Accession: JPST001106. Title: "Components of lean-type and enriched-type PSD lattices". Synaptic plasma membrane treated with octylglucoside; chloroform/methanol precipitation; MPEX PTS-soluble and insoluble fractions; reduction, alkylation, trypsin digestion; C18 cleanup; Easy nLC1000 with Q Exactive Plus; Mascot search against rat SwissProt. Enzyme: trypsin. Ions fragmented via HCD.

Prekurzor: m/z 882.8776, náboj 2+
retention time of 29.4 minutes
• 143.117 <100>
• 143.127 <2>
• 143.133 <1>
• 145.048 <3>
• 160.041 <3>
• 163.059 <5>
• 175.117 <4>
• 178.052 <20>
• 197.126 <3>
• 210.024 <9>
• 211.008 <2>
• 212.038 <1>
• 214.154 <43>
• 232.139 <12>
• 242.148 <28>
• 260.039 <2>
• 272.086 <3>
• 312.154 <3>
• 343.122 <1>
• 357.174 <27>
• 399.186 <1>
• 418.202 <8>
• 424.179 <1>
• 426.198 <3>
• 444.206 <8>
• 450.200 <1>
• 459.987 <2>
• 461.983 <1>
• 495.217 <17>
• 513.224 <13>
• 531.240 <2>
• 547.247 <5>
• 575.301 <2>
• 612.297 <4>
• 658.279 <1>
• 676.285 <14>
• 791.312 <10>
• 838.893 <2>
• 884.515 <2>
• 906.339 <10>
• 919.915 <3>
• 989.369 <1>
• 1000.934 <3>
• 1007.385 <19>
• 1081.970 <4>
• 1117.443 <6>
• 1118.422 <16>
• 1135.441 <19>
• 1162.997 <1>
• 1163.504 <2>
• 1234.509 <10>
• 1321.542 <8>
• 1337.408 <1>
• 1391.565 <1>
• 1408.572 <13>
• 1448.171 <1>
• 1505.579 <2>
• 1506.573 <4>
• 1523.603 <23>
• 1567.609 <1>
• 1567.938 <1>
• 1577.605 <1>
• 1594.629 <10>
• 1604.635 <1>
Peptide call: [Carbamidomethyl]-IADSSVQTDDEEGEGR (medium)
Measured neutral mass: 1763.741 Da
Identified fragments: 175.117 = y1 +R, 232.139 = y2 +G, 418.202 = y4 +GE, 547.247 = y5 +E, 676.285 = y6 +E, 791.312 = y7 +D, 906.339 = y8 +D, 1007.385 = y9 +T, 1135.441 = y10 +Q, 1234.509 = y11 +V, 1321.542 = y12 +S, 1408.572 = y13 +S, 1523.603 = y14 +D, 1594.629 = y15 +A, 242.148 = b2 +[Carbamidomethyl]-IA, 357.174 = b3 +D, 444.206 = b4 +S, 531.240 = b5 +S, 658.279 = y6-H2O, 989.369 = y9-H2O, 1118.422 = y10-NH3, 1505.579 = y14-H2O, 1506.573 = y14-NH3, 1577.605 = y15-NH3, 426.198 = b4-H2O, 513.224 = b5-H2O, 612.297 = b6-H2O, 143.117 = a1, 214.154 = a2